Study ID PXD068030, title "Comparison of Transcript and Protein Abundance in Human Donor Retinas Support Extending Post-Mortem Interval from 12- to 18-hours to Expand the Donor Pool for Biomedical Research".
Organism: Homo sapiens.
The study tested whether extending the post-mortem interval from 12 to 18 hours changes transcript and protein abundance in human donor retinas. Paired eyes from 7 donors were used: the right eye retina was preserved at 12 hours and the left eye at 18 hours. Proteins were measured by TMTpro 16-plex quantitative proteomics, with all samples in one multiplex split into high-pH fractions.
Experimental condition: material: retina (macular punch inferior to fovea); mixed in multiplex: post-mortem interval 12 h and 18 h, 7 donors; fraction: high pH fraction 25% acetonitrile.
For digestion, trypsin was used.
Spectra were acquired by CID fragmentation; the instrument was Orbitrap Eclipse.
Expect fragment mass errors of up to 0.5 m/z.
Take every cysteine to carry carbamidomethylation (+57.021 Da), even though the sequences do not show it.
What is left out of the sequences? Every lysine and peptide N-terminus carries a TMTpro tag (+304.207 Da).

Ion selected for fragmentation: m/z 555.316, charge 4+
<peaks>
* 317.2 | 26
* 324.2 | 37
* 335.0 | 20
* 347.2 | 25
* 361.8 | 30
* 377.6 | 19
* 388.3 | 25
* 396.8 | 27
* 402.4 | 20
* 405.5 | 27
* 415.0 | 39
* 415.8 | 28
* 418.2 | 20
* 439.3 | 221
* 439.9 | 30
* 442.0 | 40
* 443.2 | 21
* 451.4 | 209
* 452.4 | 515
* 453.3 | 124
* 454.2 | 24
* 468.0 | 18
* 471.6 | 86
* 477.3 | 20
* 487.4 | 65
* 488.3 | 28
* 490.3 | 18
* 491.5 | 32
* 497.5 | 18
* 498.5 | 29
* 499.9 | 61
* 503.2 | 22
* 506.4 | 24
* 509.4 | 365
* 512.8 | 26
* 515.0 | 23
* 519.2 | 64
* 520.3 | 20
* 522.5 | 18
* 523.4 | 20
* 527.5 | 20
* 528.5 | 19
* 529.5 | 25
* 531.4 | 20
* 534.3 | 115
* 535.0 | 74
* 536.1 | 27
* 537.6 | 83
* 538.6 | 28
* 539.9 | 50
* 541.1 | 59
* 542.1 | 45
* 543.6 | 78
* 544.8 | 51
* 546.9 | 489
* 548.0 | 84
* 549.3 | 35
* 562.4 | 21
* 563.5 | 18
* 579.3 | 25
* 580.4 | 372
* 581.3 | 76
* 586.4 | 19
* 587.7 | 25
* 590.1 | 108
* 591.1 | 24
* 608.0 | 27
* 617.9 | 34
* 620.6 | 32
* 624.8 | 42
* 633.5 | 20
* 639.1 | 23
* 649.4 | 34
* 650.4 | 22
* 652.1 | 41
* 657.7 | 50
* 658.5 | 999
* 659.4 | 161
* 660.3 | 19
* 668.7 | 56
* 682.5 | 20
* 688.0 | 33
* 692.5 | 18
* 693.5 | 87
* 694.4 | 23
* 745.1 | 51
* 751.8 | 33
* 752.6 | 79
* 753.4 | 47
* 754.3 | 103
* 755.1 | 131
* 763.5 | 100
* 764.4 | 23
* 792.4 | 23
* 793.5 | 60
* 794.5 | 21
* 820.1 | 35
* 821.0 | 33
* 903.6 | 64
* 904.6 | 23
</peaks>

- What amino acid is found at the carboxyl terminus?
  K, that is, lysine.

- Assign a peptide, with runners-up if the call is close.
  ECCEKPLLEK
Reliability: 98%

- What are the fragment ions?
  451.4 [y1] | 452.4 [y5^2] | 580.4 [y2] | 581.3 [y2 isotope] | 658.5 [b5^2] | 693.5 [y3] | 694.4 [y3 isotope] | 754.3 [b3] | 763.5 [b7^2] | 903.6 [y5] | 904.6 [y5 isotope]

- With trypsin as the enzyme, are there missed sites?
  None.